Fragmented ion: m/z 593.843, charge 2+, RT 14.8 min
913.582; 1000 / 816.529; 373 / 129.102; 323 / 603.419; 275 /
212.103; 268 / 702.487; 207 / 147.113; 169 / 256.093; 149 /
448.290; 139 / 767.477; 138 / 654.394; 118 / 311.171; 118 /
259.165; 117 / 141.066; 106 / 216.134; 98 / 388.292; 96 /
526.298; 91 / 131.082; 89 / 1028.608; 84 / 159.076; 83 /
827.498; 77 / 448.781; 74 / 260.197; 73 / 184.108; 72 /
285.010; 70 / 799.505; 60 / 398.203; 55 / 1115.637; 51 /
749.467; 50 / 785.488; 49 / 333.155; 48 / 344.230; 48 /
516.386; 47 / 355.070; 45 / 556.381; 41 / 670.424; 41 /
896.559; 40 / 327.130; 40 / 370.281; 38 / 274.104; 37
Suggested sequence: ASDPNVSKKLK - confident, 99%
Formula: C51H91N15O17
Monoisotopic mass: 1185.6717 Da
Explained intensity: 87%
Source protein: FERM domain-containing protein 4A (FRMD4A, Q9P2Q2)
Organism: Homo sapiens
Residues the ladder does not order: none
Peaks accounted for: [(913.582, "y8+"), (816.529, "y7+"), (129.102, "y1-H2O+"), (603.419, "y5+"), (212.103, "int. PN"), (702.487, "y6+"), (147.113, "y1+"), (256.093, "b3-H2O+"), (448.290, "y8-H2O++"), (654.394, "int. PNVSKK"), (311.171, "int. PNV"), (141.066, "b2-H2O+"), (216.134, "int. SK"), (388.292, "y3+"), (526.298, "int. PNVSK"), (131.082, "a2+"), (1028.608, "y9+"), (159.076, "b2+"), (448.781, "y8-NH3++"), (260.197, "y2+"), (184.108, "int. PN-CO"), (799.505, "y7-NH3+"), (398.203, "int. PNVS"), (1115.637, "y10+"), (344.230, "int. SKK"), (516.386, "y4+"), (896.559, "y8-NH3+"), (327.130, "int. DPN"), (370.281, "y3-H2O+"), (274.104, "b3+")]

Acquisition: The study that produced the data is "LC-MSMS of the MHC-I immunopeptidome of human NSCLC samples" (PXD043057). Species sampled: Homo sapiens. The sample: material: lung tumor tissue; clinical group: non-small cell lung carcinoma; extract: MHC class I immunoprecipitation (W6/32), eluted peptides. Digestion: none; peptides measured without protease treatment. Recorded on orbitrap.